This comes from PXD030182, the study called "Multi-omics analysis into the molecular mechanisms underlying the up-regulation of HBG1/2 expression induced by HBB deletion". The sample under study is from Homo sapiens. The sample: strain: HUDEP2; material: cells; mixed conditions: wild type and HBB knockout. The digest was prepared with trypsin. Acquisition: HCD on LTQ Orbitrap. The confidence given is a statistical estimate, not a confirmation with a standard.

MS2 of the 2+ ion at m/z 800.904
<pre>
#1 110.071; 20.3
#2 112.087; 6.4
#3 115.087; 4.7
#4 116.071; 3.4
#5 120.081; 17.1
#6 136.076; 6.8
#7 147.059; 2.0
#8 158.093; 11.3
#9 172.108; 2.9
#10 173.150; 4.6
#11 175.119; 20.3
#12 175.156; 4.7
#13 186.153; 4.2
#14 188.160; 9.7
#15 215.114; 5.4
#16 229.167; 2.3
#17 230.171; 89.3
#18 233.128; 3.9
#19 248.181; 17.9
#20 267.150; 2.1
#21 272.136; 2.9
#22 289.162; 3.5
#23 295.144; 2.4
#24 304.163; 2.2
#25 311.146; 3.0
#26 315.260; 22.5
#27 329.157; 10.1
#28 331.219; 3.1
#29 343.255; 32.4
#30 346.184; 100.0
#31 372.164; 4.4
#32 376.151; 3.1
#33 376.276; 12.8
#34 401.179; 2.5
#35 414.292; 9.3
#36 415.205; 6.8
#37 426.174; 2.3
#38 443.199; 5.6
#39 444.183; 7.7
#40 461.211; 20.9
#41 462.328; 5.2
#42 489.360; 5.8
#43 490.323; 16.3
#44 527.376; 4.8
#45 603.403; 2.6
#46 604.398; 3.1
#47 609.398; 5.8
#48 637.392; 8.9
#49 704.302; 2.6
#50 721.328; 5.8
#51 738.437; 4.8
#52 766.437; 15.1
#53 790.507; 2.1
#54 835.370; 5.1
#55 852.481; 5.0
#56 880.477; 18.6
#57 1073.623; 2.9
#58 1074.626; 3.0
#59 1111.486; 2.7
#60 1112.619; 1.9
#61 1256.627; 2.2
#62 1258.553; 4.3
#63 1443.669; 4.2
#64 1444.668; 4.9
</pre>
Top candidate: [+229.1629]-LFFENPYN[+0.9840]GGGR
Certainty: very strong
Next best: nothing close
Mods: a TMT 6/10/11-plex tag on the N-terminus and deamidation on N8
Monoisotopic mass: 1599.7884 Da
Bond coverage: 9 of 11
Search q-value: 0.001
Taxon: Homo sapiens
Neutral mass: 1599.793 Da
Order not fixed by the main ion series: P6-Y7
Assignments:
175.119,y1 +R
289.162,y3 +GG
346.184,y4 +G
461.211,y5 +N[+0.9840]
721.328,y7 +PY
835.370,y8 +N
1111.486,y10 +FE
1258.553,y11 +F
343.255,b1 +[+229.1629]-L
490.323,b2 +F
637.392,b3 +F
766.437,b4 +E
880.477,b5 +N
158.093,y1-NH3
215.114,y2-NH3
272.136,y3-NH3
329.157,y4-NH3
444.183,y5-NH3
704.302,y7-NH3
315.260,a1
462.328,a2
609.398,a3
738.437,a4
852.481,a5
267.150,int(FF-CO)
295.144,int(FF)
376.151,int(PYN[+0.9840])
112.087,R-NH3 immonium
120.081,F immonium
136.076,Y immonium
230.171,tag ion